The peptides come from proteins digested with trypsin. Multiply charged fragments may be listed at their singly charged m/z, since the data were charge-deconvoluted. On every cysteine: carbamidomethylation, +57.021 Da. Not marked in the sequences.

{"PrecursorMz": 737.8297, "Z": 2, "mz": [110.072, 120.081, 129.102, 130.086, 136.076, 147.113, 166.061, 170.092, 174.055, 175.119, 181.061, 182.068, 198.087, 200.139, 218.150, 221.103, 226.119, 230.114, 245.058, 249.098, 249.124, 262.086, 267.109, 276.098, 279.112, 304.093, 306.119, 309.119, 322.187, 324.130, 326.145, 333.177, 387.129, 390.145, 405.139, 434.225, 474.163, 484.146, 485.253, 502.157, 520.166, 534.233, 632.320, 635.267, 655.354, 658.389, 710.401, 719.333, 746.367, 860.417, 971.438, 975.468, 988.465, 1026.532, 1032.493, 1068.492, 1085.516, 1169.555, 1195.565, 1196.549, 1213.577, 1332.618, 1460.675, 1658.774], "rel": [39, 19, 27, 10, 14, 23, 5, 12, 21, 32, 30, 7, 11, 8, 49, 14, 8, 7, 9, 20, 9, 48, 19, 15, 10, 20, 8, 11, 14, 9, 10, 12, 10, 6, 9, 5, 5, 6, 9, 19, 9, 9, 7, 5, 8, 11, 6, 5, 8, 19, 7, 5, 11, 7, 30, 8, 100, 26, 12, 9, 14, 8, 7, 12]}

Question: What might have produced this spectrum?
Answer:
- NM[Oxidation]QPQNNFYFR (prob. 0.99)

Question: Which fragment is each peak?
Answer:
ion	m/z
immonium F	120.08
immonium Y	136.08
y1	175.12
b2-CH4SO	198.09
b2-NH3	245.06
b2	262.09
y2	322.19
b3-CH4SO	326.15
b3	390.15
y3	485.25
y4	632.32
y5	746.37
y7-NH3	971.44
y7	988.47
y8-NH3	1068.49
y8	1085.52
y9-NH3	1196.55
y9	1213.58

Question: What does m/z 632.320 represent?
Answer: It is y4 at m/z 632.320: the last 4 residues (FYFR), charge 1+.